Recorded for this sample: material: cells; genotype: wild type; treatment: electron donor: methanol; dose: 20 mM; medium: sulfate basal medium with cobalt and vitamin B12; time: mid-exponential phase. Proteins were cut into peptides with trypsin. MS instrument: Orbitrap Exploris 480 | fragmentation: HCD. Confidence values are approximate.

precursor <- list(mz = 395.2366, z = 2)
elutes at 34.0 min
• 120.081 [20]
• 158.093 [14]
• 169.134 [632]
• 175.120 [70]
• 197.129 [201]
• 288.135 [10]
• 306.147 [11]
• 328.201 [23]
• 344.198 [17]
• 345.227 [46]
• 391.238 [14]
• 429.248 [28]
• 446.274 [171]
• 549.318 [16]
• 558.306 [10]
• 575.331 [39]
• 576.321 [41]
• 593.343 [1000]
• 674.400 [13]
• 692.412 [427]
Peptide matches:
#1 PVFTGIR (0.99)
Mods: none
Monoisotopic mass: 788.4545 Da
Precursor mass error: +5.3 ppm
Intensity explained: 99%
Backbone bonds with an ion: 5 of 6
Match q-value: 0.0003
Cleavage: one end was not made by the enzyme
Order not fixed by the main ion series: G5-I6
Matched peaks: {"y5": 593.343, "a2": 169.134, "y6": 692.412, "b2": 197.129, "y4": 446.274, "y1": 175.120, "y3": 345.227, "y5-NH3": 576.321, "y5-H2O": 575.331, "y4-NH3": 429.248, "y3-NH3": 328.201, "F immonium": 120.081, "b3": 344.198, "y1-NH3": 158.093, "y6-H2O": 674.400, "int FTG": 306.147, "int FTG-H2O": 288.135}